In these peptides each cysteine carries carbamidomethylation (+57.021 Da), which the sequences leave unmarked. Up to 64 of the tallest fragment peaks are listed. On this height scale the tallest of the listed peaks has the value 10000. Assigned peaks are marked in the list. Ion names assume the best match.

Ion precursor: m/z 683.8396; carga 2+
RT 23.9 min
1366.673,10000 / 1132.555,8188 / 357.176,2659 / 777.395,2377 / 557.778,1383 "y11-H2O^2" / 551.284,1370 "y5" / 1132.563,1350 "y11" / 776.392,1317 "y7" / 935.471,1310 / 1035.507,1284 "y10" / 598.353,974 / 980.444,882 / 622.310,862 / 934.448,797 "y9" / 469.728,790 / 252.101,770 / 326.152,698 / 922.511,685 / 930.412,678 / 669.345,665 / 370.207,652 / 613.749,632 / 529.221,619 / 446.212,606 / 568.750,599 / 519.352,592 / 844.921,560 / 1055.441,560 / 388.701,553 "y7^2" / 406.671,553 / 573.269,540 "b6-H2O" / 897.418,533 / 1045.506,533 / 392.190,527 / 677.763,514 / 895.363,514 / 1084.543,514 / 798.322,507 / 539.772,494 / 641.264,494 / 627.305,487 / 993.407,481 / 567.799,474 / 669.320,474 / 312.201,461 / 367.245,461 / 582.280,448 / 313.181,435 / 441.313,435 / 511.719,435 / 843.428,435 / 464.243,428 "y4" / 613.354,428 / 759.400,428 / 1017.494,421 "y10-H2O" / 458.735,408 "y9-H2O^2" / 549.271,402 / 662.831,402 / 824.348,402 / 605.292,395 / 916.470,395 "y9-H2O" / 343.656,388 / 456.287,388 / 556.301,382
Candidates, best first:
- SFPTGTPQSPYGK: very likely, 90%
Modified residues: none
Monoisotopic mass: 1365.6565 Da
Mass error: +6.0 ppm
Share of listed intensity explained: 17%
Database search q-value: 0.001
Protein match: UDP-glucose 4-epimerase (galE, P09147)
Observed mass: 1365.665 Da
Specificity: one end was not made by the enzyme

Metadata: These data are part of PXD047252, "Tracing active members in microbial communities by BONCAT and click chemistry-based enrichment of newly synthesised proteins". Organisms in this study: Saccharomyces cerevisiae and Escherichia coli str. K-12 substr. W3110. Experimental condition: extract: newly synthesised protein eluate (amino acid-blocked streptavidin beads). The digestion used trypsin. These spectra were measured on Bruker Daltonics timsTOF series.